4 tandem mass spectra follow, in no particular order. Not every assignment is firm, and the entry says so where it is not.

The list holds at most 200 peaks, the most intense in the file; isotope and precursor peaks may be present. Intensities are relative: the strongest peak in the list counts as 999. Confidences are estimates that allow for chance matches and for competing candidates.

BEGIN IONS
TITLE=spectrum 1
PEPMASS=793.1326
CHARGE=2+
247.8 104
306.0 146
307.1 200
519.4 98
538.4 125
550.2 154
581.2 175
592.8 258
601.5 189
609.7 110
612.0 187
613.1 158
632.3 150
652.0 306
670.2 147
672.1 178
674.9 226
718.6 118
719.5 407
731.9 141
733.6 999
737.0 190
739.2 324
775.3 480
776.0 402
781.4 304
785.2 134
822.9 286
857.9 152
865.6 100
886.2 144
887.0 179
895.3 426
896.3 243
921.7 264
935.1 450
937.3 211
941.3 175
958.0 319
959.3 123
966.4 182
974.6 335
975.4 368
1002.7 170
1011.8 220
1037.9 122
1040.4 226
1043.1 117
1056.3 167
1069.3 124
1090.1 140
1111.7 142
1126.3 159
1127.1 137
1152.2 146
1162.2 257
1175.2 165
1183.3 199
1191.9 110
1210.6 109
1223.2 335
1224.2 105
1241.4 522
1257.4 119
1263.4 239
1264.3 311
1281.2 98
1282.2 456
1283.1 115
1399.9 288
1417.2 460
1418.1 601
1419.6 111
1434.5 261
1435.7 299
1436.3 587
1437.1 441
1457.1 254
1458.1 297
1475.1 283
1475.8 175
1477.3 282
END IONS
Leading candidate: not identified

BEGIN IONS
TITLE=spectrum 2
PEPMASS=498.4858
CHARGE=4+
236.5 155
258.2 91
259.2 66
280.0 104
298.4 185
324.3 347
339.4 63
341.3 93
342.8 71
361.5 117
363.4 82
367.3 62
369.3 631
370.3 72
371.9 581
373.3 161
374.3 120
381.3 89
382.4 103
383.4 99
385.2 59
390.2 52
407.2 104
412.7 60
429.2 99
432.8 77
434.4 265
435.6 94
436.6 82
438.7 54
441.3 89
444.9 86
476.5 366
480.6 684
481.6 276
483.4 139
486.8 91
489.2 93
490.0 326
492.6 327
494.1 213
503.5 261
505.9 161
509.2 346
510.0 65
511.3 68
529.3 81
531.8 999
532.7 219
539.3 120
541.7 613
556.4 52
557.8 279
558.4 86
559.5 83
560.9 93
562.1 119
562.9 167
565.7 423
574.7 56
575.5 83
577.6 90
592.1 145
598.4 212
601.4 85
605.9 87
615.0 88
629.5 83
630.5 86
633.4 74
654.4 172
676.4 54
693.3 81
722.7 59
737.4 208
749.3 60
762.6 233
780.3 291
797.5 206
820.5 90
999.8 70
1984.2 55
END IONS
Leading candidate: no peptide assigned

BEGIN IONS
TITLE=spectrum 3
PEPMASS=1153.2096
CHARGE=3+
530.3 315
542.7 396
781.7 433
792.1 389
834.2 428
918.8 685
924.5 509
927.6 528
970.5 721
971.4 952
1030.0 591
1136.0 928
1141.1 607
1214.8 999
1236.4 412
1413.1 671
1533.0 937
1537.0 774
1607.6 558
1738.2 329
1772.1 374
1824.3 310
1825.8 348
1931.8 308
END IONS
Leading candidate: none found

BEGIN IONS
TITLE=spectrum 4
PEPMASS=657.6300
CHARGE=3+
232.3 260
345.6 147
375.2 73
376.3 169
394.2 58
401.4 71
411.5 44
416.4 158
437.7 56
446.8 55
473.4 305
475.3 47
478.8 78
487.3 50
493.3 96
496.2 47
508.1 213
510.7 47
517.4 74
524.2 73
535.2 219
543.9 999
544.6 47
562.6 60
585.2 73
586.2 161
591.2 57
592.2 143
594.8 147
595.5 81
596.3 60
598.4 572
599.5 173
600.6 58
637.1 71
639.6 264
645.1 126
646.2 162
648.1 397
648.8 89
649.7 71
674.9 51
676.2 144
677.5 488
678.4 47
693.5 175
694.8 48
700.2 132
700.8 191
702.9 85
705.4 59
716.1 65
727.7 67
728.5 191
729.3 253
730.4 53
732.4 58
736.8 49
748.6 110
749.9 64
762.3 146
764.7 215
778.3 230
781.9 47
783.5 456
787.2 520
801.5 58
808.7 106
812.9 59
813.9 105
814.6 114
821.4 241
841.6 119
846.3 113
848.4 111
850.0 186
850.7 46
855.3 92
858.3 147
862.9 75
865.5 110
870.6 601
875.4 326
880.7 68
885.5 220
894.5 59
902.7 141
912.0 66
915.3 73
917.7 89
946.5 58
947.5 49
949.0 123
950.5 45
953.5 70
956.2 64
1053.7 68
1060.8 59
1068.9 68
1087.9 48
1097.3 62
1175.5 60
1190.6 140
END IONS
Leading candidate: no reliable match

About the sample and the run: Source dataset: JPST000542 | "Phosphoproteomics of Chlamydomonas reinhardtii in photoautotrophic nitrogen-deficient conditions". The study asks which phosphorylation events depend on the kinase TAR1 in Chlamydomonas reinhardtii under photoautotrophic nitrogen-deficient conditions with air containing 5% CO2. Wild type, the tar1-1 mutant and a third line (C1, probably a complemented line) were sampled at 0, 0.5 and 6 h, with four replicates each, for phosphoproteomics. The digestion used trypsin. Which instrument? LTQ Orbitrap. Fragment masses are of low resolution, good to about 0.5 m/z.